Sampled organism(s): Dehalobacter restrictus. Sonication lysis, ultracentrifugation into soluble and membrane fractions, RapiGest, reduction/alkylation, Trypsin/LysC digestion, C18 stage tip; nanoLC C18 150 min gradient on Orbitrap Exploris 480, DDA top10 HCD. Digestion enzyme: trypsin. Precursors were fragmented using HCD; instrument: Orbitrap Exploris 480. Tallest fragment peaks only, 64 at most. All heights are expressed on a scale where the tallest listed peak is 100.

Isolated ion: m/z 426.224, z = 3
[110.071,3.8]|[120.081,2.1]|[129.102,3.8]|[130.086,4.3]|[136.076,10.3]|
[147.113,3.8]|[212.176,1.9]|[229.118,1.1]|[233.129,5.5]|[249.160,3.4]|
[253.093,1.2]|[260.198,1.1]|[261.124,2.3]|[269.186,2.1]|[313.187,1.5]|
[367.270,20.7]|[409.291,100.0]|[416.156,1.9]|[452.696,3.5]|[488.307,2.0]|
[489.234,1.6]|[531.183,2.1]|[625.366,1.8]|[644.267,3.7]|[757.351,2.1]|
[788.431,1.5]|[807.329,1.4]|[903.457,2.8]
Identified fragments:
147.113,y1
260.198,y2
488.307,y4
625.366,y5
313.187,y5 2+
788.431,y6
903.457,y7
261.124,b2
489.234,b4
452.696,b7 2+
129.102,y1-H2O
130.086,y1-NH3
233.129,a2
416.156,internal DYH
531.183,internal DYHD
110.071,imm H
136.076,imm Y
Candidate peptides: {"PYLDYHDLLK": "99%"}
Explained intensity: 28%
Species: Dehalobacter restrictus
Precursor neutral mass: 1275.650 Da
Order taken from the database: P1-Y2